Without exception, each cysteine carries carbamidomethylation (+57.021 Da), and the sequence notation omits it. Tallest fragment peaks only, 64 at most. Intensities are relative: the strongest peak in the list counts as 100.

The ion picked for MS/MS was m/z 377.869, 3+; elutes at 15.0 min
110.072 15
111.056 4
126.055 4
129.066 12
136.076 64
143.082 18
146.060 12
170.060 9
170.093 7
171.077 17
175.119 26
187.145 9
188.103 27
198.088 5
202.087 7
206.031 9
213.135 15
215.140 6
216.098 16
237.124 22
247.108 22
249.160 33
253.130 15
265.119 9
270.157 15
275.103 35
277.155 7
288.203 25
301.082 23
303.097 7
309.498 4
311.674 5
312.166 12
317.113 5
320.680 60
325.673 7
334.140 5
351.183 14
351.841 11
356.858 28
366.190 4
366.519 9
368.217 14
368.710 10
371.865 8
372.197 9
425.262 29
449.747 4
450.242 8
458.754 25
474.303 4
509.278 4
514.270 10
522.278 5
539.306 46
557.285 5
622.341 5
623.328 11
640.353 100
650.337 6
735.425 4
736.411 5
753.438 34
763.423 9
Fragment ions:
110.072,immonium H
136.076,immonium Y
175.119,y1
187.145,internal LT-28
188.103,a2
198.088,b2-18
213.135,y3^2
215.140,internal LT
216.098,b2
237.124,internal TY-28
247.108,internal TY-18
249.160,internal YL-28
265.119,internal TY
270.157,y4^2
277.155,internal YL
288.203,y2
311.674,y5-18^2
312.166,y5-17^2
320.680,y5^2
368.217,y6-18^2
368.710,y6-17^2
371.865,precursor-18^3
372.197,precursor-17^3
425.262,y3
449.747,y7-18^2
450.242,y7-17^2
458.754,y7^2
509.278,y8^2
522.278,y4-17
539.306,y4
622.341,y5-18
623.328,y5-17
640.353,y5
735.425,y6-18
736.411,y6-17
753.438,y6
Plausible peptides:
1. NTYLTNHLR (confidence 99%)
Molecular formula: C49H78N16O15
Calculated monoisotopic mass: 1130.5833 Da
Share of listed intensity explained: 70%
Bonds covered: 8 of 8
Organism: Homo sapiens
Observed mass: 1130.585 Da
Order taken from the database: none

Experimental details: In terms of species, the sample is from Homo sapiens. Sample conditions: strain: U2OS; material: cells; method: Q Exactive HF; fraction: F5. The proteins underwent trypsin digestion. Fragmentation method: HCD.